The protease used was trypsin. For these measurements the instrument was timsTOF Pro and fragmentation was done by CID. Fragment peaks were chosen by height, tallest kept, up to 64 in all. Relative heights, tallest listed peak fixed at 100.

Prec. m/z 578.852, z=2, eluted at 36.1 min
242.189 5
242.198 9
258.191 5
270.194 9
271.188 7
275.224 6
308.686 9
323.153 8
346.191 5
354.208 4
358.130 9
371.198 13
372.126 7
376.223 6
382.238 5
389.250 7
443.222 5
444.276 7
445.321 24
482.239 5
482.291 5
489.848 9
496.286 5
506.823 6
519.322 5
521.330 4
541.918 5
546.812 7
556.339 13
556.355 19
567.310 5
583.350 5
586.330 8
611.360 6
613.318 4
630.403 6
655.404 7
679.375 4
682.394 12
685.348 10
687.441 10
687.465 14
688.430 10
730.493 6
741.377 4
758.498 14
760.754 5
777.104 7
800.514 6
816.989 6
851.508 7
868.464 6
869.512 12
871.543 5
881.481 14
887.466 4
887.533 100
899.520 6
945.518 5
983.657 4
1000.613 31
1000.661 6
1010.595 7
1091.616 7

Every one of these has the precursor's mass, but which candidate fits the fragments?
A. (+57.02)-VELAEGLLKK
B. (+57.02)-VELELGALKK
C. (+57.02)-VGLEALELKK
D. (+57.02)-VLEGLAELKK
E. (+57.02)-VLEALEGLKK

E, peptide (+57.02)-VLEALEGLKK. Ion matches (b and y): 3 for A, 2 for B, 2 for C, 3 for D and 6 for E.

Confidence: 0.85
Fragment assignments: 242.189 a2, 371.198 internal ALEG, 444.276 y8^2+, 445.321 y4, 556.339 y5-18, 583.350 b5, 687.441 y6, 758.498 y7, 869.512 y8-18, 887.533 y8, 1000.613 y9, 1010.595 b9